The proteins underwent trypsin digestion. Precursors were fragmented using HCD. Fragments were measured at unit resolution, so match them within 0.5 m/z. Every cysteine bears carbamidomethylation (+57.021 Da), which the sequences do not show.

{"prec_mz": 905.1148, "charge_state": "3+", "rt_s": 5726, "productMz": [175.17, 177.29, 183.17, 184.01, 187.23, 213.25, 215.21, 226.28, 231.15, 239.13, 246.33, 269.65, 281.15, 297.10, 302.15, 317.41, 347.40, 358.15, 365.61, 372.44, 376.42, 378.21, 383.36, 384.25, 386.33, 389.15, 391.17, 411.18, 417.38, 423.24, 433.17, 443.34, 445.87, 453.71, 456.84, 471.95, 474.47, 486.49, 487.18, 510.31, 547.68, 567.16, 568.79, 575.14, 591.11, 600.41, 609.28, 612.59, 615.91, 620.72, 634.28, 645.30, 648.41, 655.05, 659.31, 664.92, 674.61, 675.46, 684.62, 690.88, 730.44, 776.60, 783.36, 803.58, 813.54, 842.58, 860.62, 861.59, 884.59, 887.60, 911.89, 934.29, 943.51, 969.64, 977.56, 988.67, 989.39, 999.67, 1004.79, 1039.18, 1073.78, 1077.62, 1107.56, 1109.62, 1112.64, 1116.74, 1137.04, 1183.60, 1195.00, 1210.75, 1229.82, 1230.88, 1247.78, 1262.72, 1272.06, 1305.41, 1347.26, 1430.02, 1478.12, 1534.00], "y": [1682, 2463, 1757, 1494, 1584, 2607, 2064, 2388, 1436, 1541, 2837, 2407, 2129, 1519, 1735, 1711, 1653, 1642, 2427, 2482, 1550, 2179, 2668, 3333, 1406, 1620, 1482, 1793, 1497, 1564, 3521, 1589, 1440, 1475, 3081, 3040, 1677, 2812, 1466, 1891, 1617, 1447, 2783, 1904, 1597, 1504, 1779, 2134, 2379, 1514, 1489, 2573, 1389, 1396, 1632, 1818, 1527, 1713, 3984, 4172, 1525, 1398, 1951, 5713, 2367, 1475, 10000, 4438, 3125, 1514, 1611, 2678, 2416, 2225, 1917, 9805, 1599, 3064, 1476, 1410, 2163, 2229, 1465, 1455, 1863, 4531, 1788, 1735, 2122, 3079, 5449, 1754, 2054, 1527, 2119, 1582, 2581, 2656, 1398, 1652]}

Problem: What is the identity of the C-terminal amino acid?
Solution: Arginine (R).

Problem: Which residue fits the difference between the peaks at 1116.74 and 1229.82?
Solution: Observed difference: 113.08. Matching residue: leucine or isoleucine (L/I). Residue mass: 113.08.

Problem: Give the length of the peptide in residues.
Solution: Residues: 27.

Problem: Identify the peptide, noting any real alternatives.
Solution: IEEVAAAGGEQGATEALQGQIDDLTAR
Reliability: high, 99%
Alternative assignments: n/a

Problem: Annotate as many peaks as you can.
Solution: y1+ at 175.17, y2+ at 246.33, y3+ at 347.40, y7+ at 803.58, y9+ at 988.67, y10+ at 1116.74, y11+ at 1229.82, y13+ at 1430.02, b3+ at 372.44, b7+ at 684.62, b12+ at 1112.64, a2+ at 215.21, y11+ M+1 at 1230.88

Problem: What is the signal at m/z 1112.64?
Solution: m/z: 1112.64 | Ion: b12+ | Description: the first 12 residues (IEEVAAAGGEQG), charge 1+

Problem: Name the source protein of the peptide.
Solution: Outer membrane protein SlpA (slpA, Q9RRB6), residues 140 to 166.

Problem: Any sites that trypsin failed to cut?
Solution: No, none.